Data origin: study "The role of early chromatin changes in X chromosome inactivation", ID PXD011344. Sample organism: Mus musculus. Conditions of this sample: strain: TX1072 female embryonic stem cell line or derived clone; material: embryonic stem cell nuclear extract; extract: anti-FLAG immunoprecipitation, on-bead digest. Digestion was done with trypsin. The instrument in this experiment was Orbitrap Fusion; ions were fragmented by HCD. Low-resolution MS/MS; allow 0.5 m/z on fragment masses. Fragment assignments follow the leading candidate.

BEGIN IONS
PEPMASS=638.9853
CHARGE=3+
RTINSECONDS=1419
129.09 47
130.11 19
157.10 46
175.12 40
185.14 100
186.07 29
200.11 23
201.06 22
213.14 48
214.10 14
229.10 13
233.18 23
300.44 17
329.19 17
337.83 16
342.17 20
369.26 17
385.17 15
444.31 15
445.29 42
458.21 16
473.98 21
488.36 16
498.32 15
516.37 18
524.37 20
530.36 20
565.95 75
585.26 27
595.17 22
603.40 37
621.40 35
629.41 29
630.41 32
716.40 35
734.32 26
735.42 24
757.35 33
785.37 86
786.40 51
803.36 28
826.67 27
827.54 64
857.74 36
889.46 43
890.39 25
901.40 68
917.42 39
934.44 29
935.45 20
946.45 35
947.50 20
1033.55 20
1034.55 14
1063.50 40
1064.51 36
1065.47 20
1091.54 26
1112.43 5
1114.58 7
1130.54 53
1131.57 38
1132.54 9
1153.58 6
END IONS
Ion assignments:
m/z 175.12: y1+ +R
m/z 530.36: y4+ +NQI
m/z 889.46: y7+ +PFD
m/z 445.29: y7++
m/z 946.45: y8+ +G
m/z 473.98: y8++
m/z 1033.55: y9+ +S
m/z 1130.54: y10+ +P
m/z 565.95: y10++
m/z 901.40: y16++
m/z 385.17: b3+ +LRD
m/z 329.19: b6++ +SQG
m/z 785.37: b7+ +Q
m/z 157.10: y1-H2O+
m/z 1112.43: y10-H2O+
m/z 786.40: b7+ iso1
m/z 890.39: y7+ iso1
m/z 947.50: y8+ iso1
m/z 1034.55: y9+ iso1
m/z 1131.57: y10+ iso1
Best candidate: LRDSQGQPSGPFDNQIR
Estimated confidence: near certain
Alternative assignments: none close
Mods: none | Chemical formula: C80H127N27O28 | Matched intensity: 38% | Species: Mus musculus | Order taken from the database: R2-D3, S4-G6, P11-D13, N14-I16